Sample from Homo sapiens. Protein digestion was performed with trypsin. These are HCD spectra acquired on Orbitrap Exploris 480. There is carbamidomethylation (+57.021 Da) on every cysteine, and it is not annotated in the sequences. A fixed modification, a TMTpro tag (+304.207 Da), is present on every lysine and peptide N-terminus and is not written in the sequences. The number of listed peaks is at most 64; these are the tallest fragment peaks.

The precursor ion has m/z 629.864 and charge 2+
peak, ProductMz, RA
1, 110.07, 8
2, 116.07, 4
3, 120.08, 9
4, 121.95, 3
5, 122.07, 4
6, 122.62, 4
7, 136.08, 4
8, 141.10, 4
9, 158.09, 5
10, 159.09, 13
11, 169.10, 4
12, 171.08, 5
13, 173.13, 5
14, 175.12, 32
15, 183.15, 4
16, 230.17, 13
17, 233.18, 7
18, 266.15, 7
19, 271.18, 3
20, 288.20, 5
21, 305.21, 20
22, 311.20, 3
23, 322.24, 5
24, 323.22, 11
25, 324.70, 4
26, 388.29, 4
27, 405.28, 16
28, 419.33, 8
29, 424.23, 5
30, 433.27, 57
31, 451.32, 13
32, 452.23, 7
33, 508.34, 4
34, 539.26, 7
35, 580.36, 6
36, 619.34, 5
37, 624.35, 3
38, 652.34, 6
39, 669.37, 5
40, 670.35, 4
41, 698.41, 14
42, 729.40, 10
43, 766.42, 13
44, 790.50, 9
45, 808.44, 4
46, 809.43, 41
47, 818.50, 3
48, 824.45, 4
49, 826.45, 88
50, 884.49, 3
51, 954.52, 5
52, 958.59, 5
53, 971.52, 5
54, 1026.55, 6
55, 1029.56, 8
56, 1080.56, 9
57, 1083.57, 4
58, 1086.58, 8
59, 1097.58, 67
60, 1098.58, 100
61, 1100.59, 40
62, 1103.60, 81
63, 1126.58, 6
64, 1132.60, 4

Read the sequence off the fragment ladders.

The 2+ precursor at m/z 629.864 corresponds to a neutral mass of 1257.713 Da.

y-ion series, C-terminus onward, starting at 19.018 (water plus a proton):
y1 175.12: +156.10 = R
y2 288.20: +113.08 = L/I
y? 729.40: +441.20 = a gap, not read here
y? 826.45: +97.05 = P
Difference between MH+ and the last y ion: 432.27 = Q with the terminal +304.21

b series, N-terminal end first, starting from the mass of a proton (1.007):
b1 433.27: +432.26 = Q with the terminal +304.21
b? 698.41: +265.14 = a gap, not read here
b? 884.49: +186.08 = W
b? 971.52: +87.03 = S
Last b ion to whole peptide (MH+, less water): 269.19 = a gap consistent with L/I + R

Between the cleavages of b 698.41 and y 729.40, by the precursor mass: 168.08 = a gap consistent with A + P

That gives QP[gap 168.08]WSLR; these steps do not settle the rest. Mass does not tell L from I, so L stands for either.

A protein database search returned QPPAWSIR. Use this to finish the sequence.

168.08 Da is PA, whose residues add up to 168.090.
Calculated mass 1257.715 Da; observed 1257.713 Da.

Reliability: high, 99%
Matched peaks:
  175.12 y1
  288.20 y2
  729.40 y6
  826.45 y7
  433.27 b1
  698.41 b4
  884.49 b5
  971.52 b6
  158.09 y1-NH3
  271.18 y2-NH3
  808.44 y7-H2O
  809.43 y7-NH3
  405.28 a1
  266.15 internal PPA
  452.23 internal PPAW
  539.26 internal PPAWS
  652.34 internal PPAWSI
  159.09 W immonium
  305.21 tag ion